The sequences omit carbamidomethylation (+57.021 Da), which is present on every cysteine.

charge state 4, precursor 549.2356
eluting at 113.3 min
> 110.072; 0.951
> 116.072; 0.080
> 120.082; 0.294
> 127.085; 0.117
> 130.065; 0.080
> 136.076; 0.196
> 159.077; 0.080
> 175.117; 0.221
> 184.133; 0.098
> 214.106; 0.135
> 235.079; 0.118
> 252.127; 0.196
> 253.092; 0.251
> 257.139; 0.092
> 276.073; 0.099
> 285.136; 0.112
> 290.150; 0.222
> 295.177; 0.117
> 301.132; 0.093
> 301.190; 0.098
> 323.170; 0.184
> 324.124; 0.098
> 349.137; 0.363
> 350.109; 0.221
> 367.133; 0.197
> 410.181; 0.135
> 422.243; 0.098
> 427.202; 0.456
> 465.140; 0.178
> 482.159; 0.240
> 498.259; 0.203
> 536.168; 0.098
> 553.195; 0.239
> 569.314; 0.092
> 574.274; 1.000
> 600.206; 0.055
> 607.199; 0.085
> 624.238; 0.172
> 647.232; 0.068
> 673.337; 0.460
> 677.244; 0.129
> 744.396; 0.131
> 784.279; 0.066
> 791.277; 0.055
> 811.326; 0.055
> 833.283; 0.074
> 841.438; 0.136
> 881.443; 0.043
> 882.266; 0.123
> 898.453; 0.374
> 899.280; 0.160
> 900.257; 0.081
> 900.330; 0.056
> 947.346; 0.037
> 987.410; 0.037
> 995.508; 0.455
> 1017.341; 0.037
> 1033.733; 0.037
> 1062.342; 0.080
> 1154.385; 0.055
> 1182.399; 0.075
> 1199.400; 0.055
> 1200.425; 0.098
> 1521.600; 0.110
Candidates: {"DNHDAACDYHPGPAVFHDR": "98%"}
Calculated mass: 2192.9082 Da | Precursor error: +2.3 ppm | Explained intensity: 74% | Backbone bonds with an ion: 15 of 18 | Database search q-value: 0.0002 | Neutral mass: 2192.913 Da | Order not fixed by the main ion series: D1-H3, P13-A14
Annotation:
> 110.072; 0.951 imm H
> 116.072; 0.080 ?
> 120.082; 0.294 imm F
> 127.085; 0.117 ?
> 130.065; 0.080 ?
> 136.076; 0.196 imm Y
> 159.077; 0.080 ?
> 175.117; 0.221 y1
> 184.133; 0.098 ?
> 214.106; 0.135 y3 2+
> 235.079; 0.118 ?
> 252.127; 0.196 ?
> 253.092; 0.251 HD internal
> 257.139; 0.092 ?
> 276.073; 0.099 ?
> 285.136; 0.112 ?
> 290.150; 0.222 y2
> 295.177; 0.117 ?
> 301.132; 0.093 ?
> 301.190; 0.098 ?
> 323.170; 0.184 PGPA internal
> 324.124; 0.098 ?
> 349.137; 0.363 ?
> 350.109; 0.221 b3-NH3
> 367.133; 0.197 b3
> 410.181; 0.135 y3-NH3
> 422.243; 0.098 ?
> 427.202; 0.456 y3
> 465.140; 0.178 b4-NH3
> 482.159; 0.240 b4
> 498.259; 0.203 y9 2+
> 536.168; 0.098 b5-NH3
> 553.195; 0.239 b5
> 569.314; 0.092 ?
> 574.274; 1.000 y4
> 600.206; 0.055 b10 2+
> 607.199; 0.085 b6-NH3
> 624.238; 0.172 b6
> 647.232; 0.068 ?
> 673.337; 0.460 y5
> 677.244; 0.129 b12 2+
> 744.396; 0.131 ?
> 784.279; 0.066 b7
> 791.277; 0.055 ?
> 811.326; 0.055 ?
> 833.283; 0.074 ?
> 841.438; 0.136 y7
> 881.443; 0.043 y8-NH3
> 882.266; 0.123 b8-NH3
> 898.453; 0.374 y8
> 899.280; 0.160 b8
> 900.257; 0.081 ?
> 900.330; 0.056 ?
> 947.346; 0.037 ?
> 987.410; 0.037 ?
> 995.508; 0.455 y9
> 1017.341; 0.037 ?
> 1033.733; 0.037 ?
> 1062.342; 0.080 b9
> 1154.385; 0.055 ?
> 1182.399; 0.075 b10-NH3
> 1199.400; 0.055 b10
> 1200.425; 0.098 ?
> 1521.600; 0.110 b14

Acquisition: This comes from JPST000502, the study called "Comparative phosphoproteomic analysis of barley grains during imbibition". Sample details: organism: Hordeum vulgare; strain: Golden Promise; material: embryo; extract: phosphopeptide enrichment (HAMMOC, titania). The protein sample was treated with trypsin for digestion. The mass spectrometer was TripleTOF 5600.